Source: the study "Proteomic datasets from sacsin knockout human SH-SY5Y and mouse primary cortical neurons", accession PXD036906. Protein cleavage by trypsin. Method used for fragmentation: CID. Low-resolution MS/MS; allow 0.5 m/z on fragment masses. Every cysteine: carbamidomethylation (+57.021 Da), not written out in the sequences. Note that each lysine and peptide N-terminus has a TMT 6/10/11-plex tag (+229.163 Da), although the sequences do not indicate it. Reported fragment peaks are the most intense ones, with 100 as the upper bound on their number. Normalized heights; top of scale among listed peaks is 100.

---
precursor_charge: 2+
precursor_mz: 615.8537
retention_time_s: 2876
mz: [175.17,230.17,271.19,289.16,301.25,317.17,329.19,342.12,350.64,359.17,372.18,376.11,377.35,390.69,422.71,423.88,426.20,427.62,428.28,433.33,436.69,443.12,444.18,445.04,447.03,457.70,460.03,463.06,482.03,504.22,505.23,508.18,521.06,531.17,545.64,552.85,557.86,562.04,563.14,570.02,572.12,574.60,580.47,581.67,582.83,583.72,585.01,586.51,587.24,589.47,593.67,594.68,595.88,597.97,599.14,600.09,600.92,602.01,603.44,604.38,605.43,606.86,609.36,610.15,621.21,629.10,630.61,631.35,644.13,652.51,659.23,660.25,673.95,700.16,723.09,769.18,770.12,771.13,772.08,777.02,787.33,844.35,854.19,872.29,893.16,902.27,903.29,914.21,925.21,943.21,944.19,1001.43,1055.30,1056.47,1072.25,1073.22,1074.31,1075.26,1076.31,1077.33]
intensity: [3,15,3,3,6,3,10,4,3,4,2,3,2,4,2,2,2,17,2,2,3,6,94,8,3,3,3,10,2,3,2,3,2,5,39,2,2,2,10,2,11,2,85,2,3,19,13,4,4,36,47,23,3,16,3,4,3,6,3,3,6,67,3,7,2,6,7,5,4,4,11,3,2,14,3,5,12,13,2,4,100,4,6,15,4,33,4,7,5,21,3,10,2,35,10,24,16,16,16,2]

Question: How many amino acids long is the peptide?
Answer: Number of residues: 10.

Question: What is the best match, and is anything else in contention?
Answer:
* VDQGAATALR (0.99)

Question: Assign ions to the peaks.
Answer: 329.19 b1 | 359.17 y3 | 444.18 b2 | 445.04 b2 13C | 460.03 y4 | 531.17 y5 | 572.12 b3 | 606.86 precursor-H2O^2 | 629.10 b4 | 659.23 y7 | 660.25 y7 13C | 700.16 b5 | 769.18 y8-H2O | 771.13 b6 | 772.08 b6 13C | 787.33 y8 | 844.35 a7 | 872.29 b7 | 902.27 y9 | 903.29 y9 13C | 943.21 b8 | 944.19 b8 13C | 1056.47 b9

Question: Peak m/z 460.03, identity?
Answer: Ion y4 is the peak at m/z 460.03: the last 4 residues (TALR), charge 1+.

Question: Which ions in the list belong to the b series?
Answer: b1, b2, b3, b4, b5, b6, b7, b8 and b9.